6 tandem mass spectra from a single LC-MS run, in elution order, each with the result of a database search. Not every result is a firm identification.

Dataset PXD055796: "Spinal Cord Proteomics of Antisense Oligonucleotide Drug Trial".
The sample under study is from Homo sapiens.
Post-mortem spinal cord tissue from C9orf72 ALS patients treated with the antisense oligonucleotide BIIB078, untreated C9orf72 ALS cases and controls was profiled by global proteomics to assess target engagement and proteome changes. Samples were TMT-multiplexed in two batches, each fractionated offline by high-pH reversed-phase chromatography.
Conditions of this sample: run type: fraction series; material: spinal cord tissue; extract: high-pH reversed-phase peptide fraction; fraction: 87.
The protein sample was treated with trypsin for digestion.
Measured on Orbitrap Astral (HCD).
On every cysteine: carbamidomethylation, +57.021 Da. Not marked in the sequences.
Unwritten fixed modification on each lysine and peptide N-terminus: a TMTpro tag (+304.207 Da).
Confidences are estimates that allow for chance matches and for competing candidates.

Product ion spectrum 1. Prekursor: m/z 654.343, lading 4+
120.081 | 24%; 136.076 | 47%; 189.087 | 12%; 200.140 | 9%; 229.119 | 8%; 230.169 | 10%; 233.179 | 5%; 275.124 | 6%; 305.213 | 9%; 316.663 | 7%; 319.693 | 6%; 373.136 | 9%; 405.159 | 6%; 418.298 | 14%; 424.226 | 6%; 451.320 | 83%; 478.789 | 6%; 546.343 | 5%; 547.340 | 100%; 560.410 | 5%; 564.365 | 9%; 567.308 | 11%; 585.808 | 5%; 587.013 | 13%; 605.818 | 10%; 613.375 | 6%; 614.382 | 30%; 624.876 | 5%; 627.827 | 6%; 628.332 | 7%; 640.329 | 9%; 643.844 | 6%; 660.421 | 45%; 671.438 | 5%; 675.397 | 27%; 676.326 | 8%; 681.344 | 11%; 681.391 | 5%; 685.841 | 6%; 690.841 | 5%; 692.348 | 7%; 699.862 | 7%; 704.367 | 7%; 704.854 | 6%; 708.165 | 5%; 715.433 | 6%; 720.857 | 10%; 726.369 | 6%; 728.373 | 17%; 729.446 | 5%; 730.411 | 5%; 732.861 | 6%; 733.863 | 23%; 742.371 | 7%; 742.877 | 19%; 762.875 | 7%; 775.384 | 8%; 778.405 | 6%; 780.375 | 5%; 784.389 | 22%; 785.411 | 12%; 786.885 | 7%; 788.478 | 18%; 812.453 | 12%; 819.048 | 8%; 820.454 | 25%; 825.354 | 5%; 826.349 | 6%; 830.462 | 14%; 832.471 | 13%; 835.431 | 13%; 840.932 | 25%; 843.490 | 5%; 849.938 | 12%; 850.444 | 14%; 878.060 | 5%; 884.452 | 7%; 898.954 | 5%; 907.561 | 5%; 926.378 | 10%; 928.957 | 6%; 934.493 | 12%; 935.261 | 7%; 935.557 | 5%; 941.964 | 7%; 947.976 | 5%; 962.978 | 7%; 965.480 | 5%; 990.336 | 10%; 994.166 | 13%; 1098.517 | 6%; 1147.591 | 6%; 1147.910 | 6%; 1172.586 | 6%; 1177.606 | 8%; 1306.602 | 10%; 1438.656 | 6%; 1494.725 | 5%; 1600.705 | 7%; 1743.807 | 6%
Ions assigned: b2 547.340 | y1 451.320 | Imm-Y 136.076 | b3 660.421 | y2 614.382 | y12^2 840.932 | b4 820.454 | y10^2 733.863 | y11^2 784.389 | b1 418.298 | y4 830.462 | b5 934.493 | y4-H2O 812.453 | internal TS 189.087 | whole tag 305.213 | y9-H2O^2 676.326 | y11-H2O^2 775.384 | internal TSDT 405.159 | y3 715.433
Proposed peptides:
1) LEICNLTPDTLTSDTYK plus a sodium ion in place of a proton (+21.982 Da), site not determined [strong]

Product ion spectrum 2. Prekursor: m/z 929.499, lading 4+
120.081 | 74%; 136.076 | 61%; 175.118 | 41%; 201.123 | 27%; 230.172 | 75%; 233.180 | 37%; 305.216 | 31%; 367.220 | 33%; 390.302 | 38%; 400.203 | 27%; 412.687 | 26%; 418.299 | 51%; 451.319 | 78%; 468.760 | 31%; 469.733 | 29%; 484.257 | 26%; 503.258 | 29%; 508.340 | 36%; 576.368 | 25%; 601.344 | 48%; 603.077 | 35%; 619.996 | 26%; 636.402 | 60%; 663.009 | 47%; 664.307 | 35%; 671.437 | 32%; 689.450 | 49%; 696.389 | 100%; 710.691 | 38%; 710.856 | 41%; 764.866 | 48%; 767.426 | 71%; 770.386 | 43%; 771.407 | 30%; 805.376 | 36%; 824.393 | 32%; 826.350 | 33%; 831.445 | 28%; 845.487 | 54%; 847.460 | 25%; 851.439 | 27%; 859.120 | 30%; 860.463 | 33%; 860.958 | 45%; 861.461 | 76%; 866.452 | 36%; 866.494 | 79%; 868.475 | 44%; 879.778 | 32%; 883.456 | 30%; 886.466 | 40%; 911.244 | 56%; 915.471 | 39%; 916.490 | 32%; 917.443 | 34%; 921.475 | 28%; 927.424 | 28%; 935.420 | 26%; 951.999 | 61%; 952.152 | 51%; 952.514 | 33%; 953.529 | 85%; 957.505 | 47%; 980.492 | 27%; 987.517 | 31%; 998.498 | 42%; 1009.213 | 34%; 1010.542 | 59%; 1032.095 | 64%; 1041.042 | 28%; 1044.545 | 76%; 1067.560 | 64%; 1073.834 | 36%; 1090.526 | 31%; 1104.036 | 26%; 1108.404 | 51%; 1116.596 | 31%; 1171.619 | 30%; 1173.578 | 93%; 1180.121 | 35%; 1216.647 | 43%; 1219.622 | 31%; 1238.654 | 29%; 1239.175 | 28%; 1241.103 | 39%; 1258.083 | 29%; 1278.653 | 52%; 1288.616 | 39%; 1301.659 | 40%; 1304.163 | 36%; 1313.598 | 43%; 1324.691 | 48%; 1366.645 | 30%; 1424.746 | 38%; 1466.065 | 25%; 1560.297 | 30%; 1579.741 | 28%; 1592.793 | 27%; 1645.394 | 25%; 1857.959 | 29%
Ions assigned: b3 696.389 | y10 1173.578 | b6 953.529 | b5 866.494 | y12^2 13C 861.461 | y9 1044.545 | b4 767.426 | y15^2 1067.560 | Imm-Y 136.076 | b7 1010.542 | b1 418.299 | y5 601.344 | y8 957.505 | y12^2 860.958 | y1 175.118 | y11 1288.616 | y22^2 1424.746 | a1 390.302 | whole tag 305.216 | y13 1857.959 | b9 1238.654 | y13^3 619.996
Proposed peptides:
1) IYDAVSGIDTQIIYHKDESENLLNQAR at M+1 [very strong]
Chemical formula: C151[13C]14H263N39[15N]4O53; Bond coverage: 16 of 26

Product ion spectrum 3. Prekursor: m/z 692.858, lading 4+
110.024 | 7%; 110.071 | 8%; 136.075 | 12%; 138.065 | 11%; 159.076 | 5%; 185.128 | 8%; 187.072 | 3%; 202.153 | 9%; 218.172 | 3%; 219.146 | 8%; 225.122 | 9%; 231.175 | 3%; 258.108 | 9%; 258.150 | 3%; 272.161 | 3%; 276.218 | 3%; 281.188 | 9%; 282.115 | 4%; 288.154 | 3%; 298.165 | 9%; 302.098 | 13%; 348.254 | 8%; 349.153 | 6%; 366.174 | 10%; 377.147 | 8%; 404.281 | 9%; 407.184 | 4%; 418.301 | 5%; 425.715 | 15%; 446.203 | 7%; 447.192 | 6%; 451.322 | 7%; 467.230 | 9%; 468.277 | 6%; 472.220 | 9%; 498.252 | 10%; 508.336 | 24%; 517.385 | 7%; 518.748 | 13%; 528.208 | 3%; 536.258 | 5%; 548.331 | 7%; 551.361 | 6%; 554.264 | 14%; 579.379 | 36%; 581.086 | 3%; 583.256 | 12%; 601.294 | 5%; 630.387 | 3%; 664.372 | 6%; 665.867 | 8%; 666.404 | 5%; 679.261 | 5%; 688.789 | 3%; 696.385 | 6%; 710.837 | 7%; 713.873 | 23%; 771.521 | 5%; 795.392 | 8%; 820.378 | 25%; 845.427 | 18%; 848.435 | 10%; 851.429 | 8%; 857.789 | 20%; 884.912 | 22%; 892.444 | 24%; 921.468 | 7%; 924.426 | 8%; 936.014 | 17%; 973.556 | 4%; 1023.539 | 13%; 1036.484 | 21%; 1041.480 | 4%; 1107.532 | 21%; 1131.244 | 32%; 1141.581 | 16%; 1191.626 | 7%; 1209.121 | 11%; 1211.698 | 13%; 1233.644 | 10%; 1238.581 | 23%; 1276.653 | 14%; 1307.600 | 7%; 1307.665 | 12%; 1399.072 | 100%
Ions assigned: y3 579.379 | y2 508.336 | b9 1238.581 | b7 1036.484 | b8 1107.532 | Imm-Y 136.075 | y10^2 665.867 | y1 451.322 | b6 921.468 | b10-H2O 1307.600 | b3 664.372 | b1 418.301
Proposed peptides:
1) IMN(+0.98)GEADAMSLDGGFVYIAGK [strong]
Chemical formula: C110[13C]14H196N24[15N]4O38S2; Bond coverage: 10 of 20

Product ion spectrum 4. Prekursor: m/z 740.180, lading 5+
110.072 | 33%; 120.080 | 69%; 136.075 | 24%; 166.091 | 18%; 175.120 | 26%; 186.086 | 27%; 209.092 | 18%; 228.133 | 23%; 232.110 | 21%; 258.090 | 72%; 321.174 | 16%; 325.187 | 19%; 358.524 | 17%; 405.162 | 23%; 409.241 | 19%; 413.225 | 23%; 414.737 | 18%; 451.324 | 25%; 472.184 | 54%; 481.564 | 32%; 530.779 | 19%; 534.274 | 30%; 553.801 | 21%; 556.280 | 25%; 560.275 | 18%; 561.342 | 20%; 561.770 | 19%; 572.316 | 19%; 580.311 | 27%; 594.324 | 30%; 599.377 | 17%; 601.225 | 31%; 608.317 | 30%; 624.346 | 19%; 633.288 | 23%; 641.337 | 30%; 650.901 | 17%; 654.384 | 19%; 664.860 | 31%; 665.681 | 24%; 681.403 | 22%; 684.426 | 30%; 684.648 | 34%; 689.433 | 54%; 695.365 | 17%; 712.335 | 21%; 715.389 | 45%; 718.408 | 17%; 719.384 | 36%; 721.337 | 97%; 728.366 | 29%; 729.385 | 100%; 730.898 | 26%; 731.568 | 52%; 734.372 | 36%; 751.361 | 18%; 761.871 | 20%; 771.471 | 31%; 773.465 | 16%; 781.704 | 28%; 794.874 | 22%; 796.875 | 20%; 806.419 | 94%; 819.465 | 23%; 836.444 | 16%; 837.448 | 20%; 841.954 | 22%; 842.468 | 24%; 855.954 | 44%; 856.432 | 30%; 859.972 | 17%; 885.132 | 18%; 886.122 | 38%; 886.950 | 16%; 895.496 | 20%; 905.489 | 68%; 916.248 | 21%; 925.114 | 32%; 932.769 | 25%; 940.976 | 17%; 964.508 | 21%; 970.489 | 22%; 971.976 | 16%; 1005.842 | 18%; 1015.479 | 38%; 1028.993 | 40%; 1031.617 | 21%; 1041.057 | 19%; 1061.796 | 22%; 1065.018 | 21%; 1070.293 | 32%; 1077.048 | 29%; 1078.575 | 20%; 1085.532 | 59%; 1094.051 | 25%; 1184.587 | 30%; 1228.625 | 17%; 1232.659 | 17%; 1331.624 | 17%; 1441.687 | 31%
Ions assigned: b10^2 729.385 | y12^2 721.337 | b12^2 806.419 | Imm-F 120.080 | b14^2 905.489 | y9 1085.532 | internal PCVD 472.184 | b13^2 855.954 | Imm-H 110.072 | b9^2 664.860 | internal PCVDE 601.225 | y12 1441.687 | y10 1184.587 | y5 641.337 | b3 594.324 | b8^2 608.317 | y6 728.366 | y1 175.120 | y3 413.225 | y13^2 794.874 | y8 970.489 | y12-H2O^2 712.335 | b7 1078.575 | b5 13C 837.448 | y5^2 321.174 | b5 836.444
Proposed peptides:
1) TGMLEELHLEPGVVQGLFPCVDELSDIHTR at M+1 [very strong]
Chemical formula: C156[13C]7H260N40[15N]2O51S2; Bond coverage: 18 of 29

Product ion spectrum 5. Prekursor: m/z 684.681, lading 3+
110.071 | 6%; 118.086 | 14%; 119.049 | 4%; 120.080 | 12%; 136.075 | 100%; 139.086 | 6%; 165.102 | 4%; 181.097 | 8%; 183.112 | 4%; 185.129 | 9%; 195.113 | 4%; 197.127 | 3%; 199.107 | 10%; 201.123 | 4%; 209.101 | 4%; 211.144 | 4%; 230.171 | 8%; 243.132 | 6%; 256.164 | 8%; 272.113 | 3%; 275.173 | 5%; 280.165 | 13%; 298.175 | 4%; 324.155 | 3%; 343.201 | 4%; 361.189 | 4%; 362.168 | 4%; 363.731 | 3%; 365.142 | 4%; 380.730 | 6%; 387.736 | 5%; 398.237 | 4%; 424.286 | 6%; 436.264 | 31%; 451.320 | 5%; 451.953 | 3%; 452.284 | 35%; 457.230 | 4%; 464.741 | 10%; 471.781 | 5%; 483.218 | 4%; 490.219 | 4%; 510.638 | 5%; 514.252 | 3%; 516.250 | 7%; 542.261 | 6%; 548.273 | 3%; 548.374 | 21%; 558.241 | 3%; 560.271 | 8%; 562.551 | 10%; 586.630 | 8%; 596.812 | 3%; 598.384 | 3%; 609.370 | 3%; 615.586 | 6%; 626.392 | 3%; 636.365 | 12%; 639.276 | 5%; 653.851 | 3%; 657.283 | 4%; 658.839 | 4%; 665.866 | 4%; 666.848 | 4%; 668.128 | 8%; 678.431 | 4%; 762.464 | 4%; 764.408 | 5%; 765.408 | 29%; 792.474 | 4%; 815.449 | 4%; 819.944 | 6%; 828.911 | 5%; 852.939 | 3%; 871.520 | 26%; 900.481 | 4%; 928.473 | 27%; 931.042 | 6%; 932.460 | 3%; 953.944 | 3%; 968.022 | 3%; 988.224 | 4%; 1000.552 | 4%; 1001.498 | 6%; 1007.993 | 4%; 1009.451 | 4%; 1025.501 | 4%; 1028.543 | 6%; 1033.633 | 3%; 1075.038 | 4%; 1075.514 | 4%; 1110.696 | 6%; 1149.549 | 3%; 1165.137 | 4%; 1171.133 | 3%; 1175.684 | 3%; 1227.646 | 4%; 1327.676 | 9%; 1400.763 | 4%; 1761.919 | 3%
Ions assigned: Imm-Y 136.075 | b1 452.284 | b4 765.408 | b5 928.473 | y1 118.086 | internal VPT-H2O 280.165 | Imm-F 120.080 | b3 636.365 | internal PTVFD 560.271 | a1 424.286 | a5 900.481 | internal VPT 298.175 | y9 1025.501 | internal VFD 362.168
Proposed peptides:
1) FPSEYVPTVFDNYAV [moderate]

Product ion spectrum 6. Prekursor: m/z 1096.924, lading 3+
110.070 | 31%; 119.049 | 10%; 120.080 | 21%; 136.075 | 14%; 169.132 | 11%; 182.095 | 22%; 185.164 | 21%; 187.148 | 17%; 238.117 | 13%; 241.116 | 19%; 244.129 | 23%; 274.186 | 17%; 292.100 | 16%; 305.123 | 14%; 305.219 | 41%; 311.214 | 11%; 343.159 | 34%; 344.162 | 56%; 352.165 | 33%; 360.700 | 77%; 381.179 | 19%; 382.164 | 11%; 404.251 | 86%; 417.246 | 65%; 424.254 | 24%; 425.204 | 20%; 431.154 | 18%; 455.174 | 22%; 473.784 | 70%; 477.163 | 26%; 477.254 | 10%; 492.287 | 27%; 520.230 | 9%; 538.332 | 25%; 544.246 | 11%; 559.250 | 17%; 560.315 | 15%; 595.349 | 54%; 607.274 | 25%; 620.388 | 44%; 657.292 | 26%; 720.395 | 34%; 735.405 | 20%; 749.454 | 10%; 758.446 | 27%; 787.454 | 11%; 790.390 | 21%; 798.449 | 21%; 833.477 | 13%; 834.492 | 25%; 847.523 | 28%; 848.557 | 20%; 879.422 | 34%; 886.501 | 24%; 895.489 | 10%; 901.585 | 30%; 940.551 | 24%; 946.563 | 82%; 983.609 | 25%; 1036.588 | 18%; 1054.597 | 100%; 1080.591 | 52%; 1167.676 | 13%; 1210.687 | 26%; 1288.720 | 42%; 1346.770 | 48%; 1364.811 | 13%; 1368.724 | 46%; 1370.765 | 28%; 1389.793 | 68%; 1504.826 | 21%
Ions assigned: b6 946.563 | y12-NH3 1389.793 | a3 595.349 | y9-NH3 1080.591 | b9 1288.720 | internal VQD 343.159 | b4 720.395 | b10-NH3 1370.765 | y8^2 492.287 | y10 1210.687 | internal PVLN 424.254 | y7 886.501 | Imm-F 120.080 | y13-NH3 1504.826 | y2 274.186 | Imm-Y 136.075 | b5 833.477
Proposed peptides:
1) FGNPLLVQDVESYDPVLNPVLN(+0.98)REVR at M+1 [weak]
2) FGNPLLVQDVESYDPVLN(+0.98)PVLNREVR at M+1 [very weak]